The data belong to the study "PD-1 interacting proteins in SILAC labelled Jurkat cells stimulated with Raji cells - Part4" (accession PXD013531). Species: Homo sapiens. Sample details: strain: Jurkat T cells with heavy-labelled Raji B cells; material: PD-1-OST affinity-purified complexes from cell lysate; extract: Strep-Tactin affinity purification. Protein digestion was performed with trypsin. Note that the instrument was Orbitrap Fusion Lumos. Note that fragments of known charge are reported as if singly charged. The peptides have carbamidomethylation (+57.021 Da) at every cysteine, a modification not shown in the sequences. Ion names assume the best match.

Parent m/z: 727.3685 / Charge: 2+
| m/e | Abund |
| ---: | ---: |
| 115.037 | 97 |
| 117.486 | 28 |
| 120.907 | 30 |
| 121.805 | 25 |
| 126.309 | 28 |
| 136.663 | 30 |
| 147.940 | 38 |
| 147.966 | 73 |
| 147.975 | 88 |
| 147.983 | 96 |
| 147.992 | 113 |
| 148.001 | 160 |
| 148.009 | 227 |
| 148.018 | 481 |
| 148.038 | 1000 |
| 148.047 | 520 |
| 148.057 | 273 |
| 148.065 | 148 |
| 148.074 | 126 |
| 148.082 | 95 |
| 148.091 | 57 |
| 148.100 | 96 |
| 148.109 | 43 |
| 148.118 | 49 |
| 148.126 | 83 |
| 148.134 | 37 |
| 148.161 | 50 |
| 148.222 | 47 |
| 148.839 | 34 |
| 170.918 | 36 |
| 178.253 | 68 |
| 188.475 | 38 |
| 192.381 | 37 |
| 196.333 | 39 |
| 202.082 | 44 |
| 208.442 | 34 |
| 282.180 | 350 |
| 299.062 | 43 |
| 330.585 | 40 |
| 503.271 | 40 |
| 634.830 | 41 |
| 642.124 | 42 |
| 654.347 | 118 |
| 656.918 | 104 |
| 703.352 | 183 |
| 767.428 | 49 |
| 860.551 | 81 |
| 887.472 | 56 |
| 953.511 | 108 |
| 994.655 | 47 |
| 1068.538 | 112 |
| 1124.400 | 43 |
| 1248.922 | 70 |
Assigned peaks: 202.082: b2; 282.180: y2; 654.347: y6; 767.428: y7; 953.511: y8; 1068.538: y9
Suggested sequence: SNLADWLGSLDPR[Label:13C(6)15N(4)]
Certainty: 75%
Could also be: anything else, 25%